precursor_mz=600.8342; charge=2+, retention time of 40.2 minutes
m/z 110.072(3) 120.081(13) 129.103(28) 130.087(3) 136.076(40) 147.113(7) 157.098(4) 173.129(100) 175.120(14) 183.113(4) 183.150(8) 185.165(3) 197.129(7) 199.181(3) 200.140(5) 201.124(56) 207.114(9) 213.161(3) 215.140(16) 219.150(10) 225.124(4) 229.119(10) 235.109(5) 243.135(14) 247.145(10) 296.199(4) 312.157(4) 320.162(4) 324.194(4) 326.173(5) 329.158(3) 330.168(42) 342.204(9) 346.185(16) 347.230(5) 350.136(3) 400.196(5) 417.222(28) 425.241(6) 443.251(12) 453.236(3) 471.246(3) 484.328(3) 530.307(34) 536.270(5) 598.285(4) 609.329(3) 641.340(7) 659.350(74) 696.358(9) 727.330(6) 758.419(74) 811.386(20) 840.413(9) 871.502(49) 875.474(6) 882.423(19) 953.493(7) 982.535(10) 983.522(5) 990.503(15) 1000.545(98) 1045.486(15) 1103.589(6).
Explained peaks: no ion series assigned
Sequence: unidentified
Observed mass: 1199.654 Da

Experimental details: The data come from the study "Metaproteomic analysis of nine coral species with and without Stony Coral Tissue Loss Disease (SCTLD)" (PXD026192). The sample: organism: Pseudodiploria strigosa; material: coral nubbin (tissue with skeleton). Proteins were cut into peptides with trypsin. The spectra were recorded on Orbitrap Fusion Lumos.